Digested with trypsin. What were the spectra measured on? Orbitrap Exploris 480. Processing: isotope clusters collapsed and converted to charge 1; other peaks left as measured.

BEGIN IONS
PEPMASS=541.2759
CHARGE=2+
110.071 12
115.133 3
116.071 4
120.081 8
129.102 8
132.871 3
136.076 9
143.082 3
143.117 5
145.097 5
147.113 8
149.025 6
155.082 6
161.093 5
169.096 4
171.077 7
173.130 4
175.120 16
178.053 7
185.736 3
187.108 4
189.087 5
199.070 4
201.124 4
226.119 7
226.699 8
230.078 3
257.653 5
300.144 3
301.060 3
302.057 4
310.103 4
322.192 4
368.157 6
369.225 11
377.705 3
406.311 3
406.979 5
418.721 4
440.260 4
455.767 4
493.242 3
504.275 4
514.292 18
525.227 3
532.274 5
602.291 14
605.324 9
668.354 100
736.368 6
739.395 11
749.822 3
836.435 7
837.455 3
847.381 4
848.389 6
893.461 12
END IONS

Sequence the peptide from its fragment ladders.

The precursor m/z of 541.2759 at charge 2+ translates to a neutral mass of 1080.537 Da.

y ladder from the C-terminus, baseline water + proton = 19.018:
y1 175.120: +156.102 = R
y3 369.225: +194.105 = a mass that would fit P + P
y4 440.260: +71.035 = A
y6 668.354: +228.094 = a gap (could be D + L/I, or E + V, or M + P, or N + N, in either order)
y7 739.395: +71.041 = A
y8 836.435: +97.040 = P
y9 893.461: +57.026 = G
Taking the last y ion from MH+ leaves 188.08 = a gap (could be S + T, in either order)

From these steps alone: [gap 188.08]GPA[gap 228.094]A[gap 194.105]R.

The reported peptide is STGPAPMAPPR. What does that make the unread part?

Gap 188.08 -> ST (188.080)
Gap 228.094 -> PM (228.093)
Gap 194.105 -> PP (194.106)
Calculated mass 1080.539 Da; observed 1080.537 Da.

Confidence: 99%
Labelled peaks: 175.12 [y1], 369.23 [y3], 440.26 [y4], 668.35 [y6], 739.40 [y7], 836.44 [y8], 418.72 [y8^2], 893.46 [y9], 189.09 [b2], 171.08 [b2-H2O], 493.24 [b6-H2O], 161.09 [a2], 532.27 [parent-H2O^2], 155.08 [int(GP)], 169.10 [int(PA)], 226.12 [int(GPA)]